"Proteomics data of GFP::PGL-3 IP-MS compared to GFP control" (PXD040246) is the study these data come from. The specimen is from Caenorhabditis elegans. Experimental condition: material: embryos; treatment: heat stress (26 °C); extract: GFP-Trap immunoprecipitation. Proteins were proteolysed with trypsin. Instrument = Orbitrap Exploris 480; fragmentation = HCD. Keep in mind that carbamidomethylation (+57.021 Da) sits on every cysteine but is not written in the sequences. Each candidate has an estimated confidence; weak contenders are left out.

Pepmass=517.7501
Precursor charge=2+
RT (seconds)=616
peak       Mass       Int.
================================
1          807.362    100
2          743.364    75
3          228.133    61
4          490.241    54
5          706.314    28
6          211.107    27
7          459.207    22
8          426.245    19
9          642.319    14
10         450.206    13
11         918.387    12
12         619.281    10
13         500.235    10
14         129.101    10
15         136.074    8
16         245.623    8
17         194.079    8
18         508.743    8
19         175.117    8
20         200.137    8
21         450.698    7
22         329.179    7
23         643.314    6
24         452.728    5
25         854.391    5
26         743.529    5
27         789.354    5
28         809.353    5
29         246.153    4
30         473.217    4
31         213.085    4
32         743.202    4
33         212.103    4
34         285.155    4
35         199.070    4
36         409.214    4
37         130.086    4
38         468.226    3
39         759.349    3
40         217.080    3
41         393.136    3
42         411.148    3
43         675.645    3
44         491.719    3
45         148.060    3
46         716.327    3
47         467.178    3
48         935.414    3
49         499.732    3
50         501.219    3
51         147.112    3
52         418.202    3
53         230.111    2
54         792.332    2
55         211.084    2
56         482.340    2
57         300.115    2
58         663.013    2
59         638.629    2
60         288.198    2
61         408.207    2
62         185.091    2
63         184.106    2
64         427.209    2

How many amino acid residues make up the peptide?
The peptide has 9 residues.

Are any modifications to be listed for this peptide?
Yes, list oxidation on M7.

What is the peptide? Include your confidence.
  VQTSEPM[+15.9949]AR, confident, 99%

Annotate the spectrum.
y1	175.117
internal SE-H2O	199.070
a2	200.137
b2-NH3	211.107
internal QT-H2O	212.103
internal SE	217.080
b2	228.133
internal QT	230.111
y4(2+)	245.623
y2	246.153
b3	329.179
y4-CH4SO	426.245
y8-H2O(2+)	459.207
y4-NH3	473.217
y4	490.241
precursor-H2O(2+)	508.743
y5	619.281
y6-CH4SO	642.319
y6	706.314
y7-CH4SO	743.364
y7	807.362
y8-NH3	918.387
y8	935.414

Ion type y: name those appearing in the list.
y1, y2, y4, y5, y6, y7 and y8.

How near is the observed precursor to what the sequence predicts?
Compared with the calculated m/z (517.7504), the error amounts to -0.6 ppm.